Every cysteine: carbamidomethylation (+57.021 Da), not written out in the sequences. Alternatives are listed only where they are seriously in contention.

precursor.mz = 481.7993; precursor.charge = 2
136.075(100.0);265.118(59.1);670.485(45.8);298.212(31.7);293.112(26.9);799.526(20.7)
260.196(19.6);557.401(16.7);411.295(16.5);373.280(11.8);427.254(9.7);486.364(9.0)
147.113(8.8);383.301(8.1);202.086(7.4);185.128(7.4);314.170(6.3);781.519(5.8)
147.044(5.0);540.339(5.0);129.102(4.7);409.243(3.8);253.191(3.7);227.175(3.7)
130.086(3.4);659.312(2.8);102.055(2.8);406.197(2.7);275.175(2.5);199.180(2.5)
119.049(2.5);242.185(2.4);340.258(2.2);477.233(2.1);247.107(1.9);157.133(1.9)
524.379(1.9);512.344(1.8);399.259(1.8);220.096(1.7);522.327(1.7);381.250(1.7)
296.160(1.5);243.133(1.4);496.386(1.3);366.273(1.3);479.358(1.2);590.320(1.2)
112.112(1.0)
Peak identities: 147.113 -> y1, 260.196 -> y2, 373.280 -> y3, 486.364 -> y4, 557.401 -> y5, 670.485 -> y6, 799.526 -> y7, 293.112 -> b2, 406.197 -> b3, 477.233 -> b4, 590.320 -> b5, 129.102 -> y1-H2O, 130.086 -> y1-NH3, 242.185 -> y2-H2O, 781.519 -> y7-H2O, 265.118 -> a2, 157.133 -> internal LA-CO, 185.128 -> internal LA, 199.180 -> internal LI-CO, 227.175 -> internal LI, 243.133 -> internal EL, 296.160 -> internal ELA-H2O, 298.212 -> internal LAL, 314.170 -> internal ELA, 340.258 -> internal LIL, 411.295 -> internal LALI, 427.254 -> internal ELAL, 102.055 -> imm E, 136.075 -> imm Y
Candidate sequences: {"YELALILK": "99%"}
Formula: C47H79N9O12
Mass error: -0.8 ppm
Intensity explained: 88%
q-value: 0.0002
Measured neutral mass: 961.584 Da

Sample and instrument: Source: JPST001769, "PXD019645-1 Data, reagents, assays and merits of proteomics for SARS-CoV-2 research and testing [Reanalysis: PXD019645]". Digestion protease: trypsin. Which instrument? Orbitrap Fusion Lumos.